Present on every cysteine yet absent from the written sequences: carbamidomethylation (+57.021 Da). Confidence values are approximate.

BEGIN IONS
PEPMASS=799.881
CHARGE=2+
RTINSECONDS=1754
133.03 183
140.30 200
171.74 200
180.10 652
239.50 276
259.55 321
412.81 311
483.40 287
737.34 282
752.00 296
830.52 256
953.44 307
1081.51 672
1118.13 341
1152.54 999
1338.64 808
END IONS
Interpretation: IM(ox)SVAGAYWRGDEK - strong
Elemental formula: C70H107N19O22S
Monoisotopic mass: 1597.7559 Da
Intensity explained: 44%
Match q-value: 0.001
From protein: Threonine--tRNA ligase (thrS, A5FP01)
Measured neutral mass: 1597.747 Da
Order taken from the database: I1-M2, S3-V4, G6-A7, Y8-K14
Peak assignments: y7 at 953.44, y9 at 1081.51, y10 at 1152.54, y12 at 1338.64

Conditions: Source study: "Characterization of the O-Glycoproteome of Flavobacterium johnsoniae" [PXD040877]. The biological source of the sample is Flavobacterium johnsoniae UW101. Recorded for this sample: strain: UW101; extract: SDS-PAGE gel bands, trypsin digest. For digestion, trypsin was used. The instrument used was Orbitrap Fusion Lumos.